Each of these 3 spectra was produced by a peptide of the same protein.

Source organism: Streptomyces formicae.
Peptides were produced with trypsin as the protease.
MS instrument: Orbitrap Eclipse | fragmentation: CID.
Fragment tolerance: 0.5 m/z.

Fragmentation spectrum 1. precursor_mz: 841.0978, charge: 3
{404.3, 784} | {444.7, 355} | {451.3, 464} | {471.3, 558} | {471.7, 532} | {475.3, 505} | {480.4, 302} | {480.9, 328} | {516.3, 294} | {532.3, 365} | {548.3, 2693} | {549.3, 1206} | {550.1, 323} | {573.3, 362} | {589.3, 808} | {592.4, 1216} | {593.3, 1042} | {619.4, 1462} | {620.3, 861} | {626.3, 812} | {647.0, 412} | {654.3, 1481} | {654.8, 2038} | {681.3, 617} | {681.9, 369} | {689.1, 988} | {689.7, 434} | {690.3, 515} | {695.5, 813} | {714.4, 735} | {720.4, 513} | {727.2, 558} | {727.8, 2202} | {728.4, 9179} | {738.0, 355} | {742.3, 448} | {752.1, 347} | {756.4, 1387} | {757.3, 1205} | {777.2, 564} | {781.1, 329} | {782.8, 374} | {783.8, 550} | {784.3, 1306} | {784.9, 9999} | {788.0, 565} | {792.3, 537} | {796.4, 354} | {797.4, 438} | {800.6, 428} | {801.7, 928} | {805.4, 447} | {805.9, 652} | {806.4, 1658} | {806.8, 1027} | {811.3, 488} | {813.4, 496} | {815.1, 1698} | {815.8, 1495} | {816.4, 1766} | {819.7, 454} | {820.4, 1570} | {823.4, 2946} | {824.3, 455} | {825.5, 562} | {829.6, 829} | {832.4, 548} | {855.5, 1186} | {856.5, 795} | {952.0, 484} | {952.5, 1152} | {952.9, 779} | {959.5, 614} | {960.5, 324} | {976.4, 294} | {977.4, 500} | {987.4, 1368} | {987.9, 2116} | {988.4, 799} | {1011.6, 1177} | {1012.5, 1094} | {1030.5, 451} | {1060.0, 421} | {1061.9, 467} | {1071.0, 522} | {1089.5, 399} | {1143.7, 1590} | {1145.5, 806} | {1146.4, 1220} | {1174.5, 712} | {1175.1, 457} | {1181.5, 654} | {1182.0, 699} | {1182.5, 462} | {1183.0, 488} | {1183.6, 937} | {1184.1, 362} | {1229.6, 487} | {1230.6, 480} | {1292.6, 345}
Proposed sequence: (+304.21)-VAGGPDSAADFSMGVVHAPYLR, 99%
Peak assignments:
451.3: y3
548.3: y4
619.4: y5
756.4: y6
855.5: y7
1011.6: y9
1229.6: y11
689.1: y12^2+
404.3: b1
475.3: b2
532.3: b3
589.3: b4
959.5: b8
1030.5: b9
1145.5: b10
1292.6: b11
784.3: b14^2+
952.5: b17^2+
987.9: b18^2+
549.3: y4 isotope
856.5: y7 isotope
960.5: b8 isotope

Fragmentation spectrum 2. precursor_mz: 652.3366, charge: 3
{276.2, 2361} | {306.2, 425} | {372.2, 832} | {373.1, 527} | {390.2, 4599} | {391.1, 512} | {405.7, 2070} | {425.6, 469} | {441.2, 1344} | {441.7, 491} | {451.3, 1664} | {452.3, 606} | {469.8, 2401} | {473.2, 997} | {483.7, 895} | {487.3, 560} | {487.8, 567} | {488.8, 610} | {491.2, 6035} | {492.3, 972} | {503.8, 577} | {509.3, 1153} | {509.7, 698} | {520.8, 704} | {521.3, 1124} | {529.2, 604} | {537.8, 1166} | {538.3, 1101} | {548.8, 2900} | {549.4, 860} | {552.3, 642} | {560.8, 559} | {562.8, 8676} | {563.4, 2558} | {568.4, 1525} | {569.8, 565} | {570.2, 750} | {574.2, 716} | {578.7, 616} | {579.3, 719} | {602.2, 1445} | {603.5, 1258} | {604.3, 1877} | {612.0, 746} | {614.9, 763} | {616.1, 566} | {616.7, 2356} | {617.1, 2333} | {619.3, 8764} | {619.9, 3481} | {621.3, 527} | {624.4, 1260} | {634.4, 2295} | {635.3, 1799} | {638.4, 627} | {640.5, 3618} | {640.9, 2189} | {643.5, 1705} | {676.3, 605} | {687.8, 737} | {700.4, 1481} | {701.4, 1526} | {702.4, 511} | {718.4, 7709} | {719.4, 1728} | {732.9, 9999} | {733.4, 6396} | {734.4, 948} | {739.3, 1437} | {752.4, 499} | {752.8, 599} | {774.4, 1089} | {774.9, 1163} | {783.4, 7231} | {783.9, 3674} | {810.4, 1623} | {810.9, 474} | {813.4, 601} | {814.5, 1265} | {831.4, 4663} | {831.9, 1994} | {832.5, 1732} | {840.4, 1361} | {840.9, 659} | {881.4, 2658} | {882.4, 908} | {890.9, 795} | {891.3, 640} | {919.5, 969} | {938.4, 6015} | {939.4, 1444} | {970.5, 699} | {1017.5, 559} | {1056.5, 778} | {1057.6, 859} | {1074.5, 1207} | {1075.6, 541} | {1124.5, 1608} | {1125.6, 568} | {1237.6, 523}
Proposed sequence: (+304.21)-DGFDAAGWLNLTNTR, 99%
Peak assignments:
276.2: y2
390.2: y3
491.2: y4
604.3: y5
718.4: y6
831.4: y7
1017.5: y8
509.3: y8^2+
1074.5: y9
537.8: y9^2+
624.4: b3
739.3: b4
810.4: b5
881.4: b6
938.4: b7
469.8: b7^2+
1124.5: b8
562.8: b8^2+
1237.6: b9
619.3: b9^2+
676.3: b10^2+
732.9: b11^2+
783.4: b12^2+
840.4: b13^2+
372.2: y3-H2O
473.2: y4-H2O
700.4: y6-H2O
701.4: y6-NH3
1056.5: y9-H2O
774.4: b12-H2O^2+
391.1: y3 isotope
492.3: y4 isotope
702.4: y6-NH3 isotope
719.4: y6 isotope
882.4: b6 isotope
939.4: b7 isotope
1075.6: y9 isotope
1125.6: b8 isotope

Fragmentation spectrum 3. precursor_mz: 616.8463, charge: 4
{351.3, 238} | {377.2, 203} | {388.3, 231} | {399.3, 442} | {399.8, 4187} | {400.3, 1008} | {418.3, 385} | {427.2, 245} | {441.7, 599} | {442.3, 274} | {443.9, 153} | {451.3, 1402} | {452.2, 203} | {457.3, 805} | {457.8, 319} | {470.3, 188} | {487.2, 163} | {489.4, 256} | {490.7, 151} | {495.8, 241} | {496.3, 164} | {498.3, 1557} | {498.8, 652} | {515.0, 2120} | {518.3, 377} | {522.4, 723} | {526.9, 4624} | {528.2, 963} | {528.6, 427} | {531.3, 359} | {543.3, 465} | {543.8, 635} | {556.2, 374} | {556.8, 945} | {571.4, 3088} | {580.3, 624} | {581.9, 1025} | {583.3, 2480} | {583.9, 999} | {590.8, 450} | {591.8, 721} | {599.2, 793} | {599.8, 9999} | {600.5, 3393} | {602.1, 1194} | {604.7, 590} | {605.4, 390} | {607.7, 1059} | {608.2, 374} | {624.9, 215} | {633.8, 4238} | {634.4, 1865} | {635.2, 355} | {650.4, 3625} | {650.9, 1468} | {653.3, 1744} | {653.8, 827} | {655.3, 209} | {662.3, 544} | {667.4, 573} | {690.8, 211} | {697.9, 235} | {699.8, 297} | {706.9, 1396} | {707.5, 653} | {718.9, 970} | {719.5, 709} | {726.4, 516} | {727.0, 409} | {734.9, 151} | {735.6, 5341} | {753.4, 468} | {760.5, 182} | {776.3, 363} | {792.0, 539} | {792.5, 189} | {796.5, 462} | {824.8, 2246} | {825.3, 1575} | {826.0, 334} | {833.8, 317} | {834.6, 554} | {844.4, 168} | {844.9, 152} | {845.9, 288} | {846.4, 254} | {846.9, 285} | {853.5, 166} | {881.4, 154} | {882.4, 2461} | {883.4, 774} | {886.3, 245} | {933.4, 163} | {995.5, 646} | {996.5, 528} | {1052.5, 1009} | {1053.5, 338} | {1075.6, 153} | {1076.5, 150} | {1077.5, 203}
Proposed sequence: (+304.21)-IDGYEIGLTGLDDPHIK(+304.21), 99%
Peak assignments:
451.3: y1
399.8: y4^2+
457.3: y5^2+
515.0: y6^2+
599.8: y8^2+
650.4: y9^2+
706.9: y10^2+
735.6: y11^2+
418.3: b1
753.4: b4
995.5: b6
1052.5: b7
526.9: b7^2+
583.3: b8^2+
633.8: b9^2+
718.9: b11^2+
653.3: b10-H2O^2+
824.8: b13-H2O^2+
571.4: y13^3+ or y7^2+
882.4: b5 or b14^2+
452.2: y1 isotope
1053.5: b7 isotope

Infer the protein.
Putative secreted protein (KY5_4328c, A0A291QCW4).

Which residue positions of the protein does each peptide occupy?
DGFDAAGWLNLTNTR (157-171), IDGYEIGLTGLDDPHIK (176-192), VAGGPDSAADFSMGVVHAPYLR (199-220).

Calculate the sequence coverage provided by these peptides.
Out of 308 residues, 54; that is 18%.